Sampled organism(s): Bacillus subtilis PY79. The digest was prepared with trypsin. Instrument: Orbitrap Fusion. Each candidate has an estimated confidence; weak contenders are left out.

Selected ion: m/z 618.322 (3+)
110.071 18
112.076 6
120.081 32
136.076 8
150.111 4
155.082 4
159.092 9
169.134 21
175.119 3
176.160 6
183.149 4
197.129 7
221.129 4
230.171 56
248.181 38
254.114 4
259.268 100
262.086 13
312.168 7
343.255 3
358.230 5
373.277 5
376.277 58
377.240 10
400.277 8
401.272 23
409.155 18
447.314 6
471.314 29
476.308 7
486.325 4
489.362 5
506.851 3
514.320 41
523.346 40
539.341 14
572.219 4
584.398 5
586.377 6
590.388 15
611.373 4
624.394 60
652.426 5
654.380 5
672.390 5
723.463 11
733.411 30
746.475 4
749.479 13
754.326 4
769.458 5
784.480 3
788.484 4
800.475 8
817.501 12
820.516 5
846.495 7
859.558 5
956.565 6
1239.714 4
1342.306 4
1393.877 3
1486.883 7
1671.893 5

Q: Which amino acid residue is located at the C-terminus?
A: K = lysine.

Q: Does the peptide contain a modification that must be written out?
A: Yes. Modification entry: oxidation on M1 and a TMT 6/10/11-plex tag on K14.

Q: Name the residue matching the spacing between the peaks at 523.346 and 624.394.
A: The gap is 101.048, which matches threonine (T), residue mass 101.048.

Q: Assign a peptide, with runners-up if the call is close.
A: M[+15.9949]NFYLSFGGPVTFK[+229.1629] (secure)

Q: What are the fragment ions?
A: y_3 at 624.394, y_1 at 376.277, cleaved tag at 230.171, y_2 at 523.346, Imm-F at 120.081, b_3 at 409.155, b_2 at 262.086, y_4 at 723.463, Imm-Y at 136.076, y_5 at 820.516, b_6-H2O at 754.326, b_4 at 572.219

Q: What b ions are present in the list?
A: b2, b3 and b4.

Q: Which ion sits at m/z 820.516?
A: m/z 820.516 is labelled y_5, which refers to the last 5 residues (PVTFK), charge 1+.